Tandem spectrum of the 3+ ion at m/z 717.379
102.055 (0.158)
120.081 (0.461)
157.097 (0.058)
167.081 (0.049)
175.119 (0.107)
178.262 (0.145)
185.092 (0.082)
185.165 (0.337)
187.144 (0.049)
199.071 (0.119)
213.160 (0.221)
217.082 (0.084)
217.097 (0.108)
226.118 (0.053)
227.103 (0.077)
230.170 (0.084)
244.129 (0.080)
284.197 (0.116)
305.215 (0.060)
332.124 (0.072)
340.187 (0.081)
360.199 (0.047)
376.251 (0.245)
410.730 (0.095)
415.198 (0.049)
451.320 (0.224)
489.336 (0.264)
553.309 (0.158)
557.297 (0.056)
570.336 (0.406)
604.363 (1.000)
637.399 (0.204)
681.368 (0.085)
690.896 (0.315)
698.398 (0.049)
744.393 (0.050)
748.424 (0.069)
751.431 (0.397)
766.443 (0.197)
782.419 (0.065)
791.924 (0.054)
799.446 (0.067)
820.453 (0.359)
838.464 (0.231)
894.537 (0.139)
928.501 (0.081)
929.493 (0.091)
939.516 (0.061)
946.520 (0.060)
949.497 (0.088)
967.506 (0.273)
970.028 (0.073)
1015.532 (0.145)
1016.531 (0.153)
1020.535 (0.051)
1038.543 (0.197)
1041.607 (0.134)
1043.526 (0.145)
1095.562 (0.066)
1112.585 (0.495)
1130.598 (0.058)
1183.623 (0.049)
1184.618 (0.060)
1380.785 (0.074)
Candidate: (+304.21)-ALDFSEAPS(-18.01)FTQPLANR
Est. probability: 90%
Explained intensity: 66%
Source protein: Myosin-binding protein C, cardiac-type (Mybpc3, O70468)
Protein positions: 1170-1186
What each peak is: imm E at 102.06 | imm F at 120.08 | internal PS(-18.01) at 167.08 | y1 at 175.12 | internal SE-H2O at 199.07 | internal SE at 217.08 | internal S(-18.01)F at 217.10 | internal QP at 226.12 | whole tag at 305.22 | y3 at 360.20 | b1 at 376.25 | internal PS(-18.01)FT at 415.20 | b2 at 489.34 | y5-NH3 at 553.31 | y5 at 570.34 | b3 at 604.36 | y6-NH3 at 681.37 | y6 at 698.40 | b4 at 751.43 | y7-NH3 at 782.42 | y7 at 799.45 | b5-H2O at 820.45 | b5 at 838.46 | y8-H2O at 928.50 | y8-NH3 at 929.49 | a6 at 939.52 | y8 at 946.52 | b6-H2O at 949.50 | b6 at 967.51 | y9 at 1015.53 | y9 13C at 1016.53 | b7-H2O at 1020.54 | b7 at 1038.54 | y10-NH3 at 1095.56 | y10 at 1112.59 | y11 at 1183.62 | y11 13C at 1184.62

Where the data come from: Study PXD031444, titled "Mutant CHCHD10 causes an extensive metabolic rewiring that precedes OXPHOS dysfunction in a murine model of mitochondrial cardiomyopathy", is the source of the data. Sample organism: Mus musculus. Experimental condition: material: heart. The peptides come from proteins digested with trypsin. Measured on Orbitrap Fusion Lumos (HCD).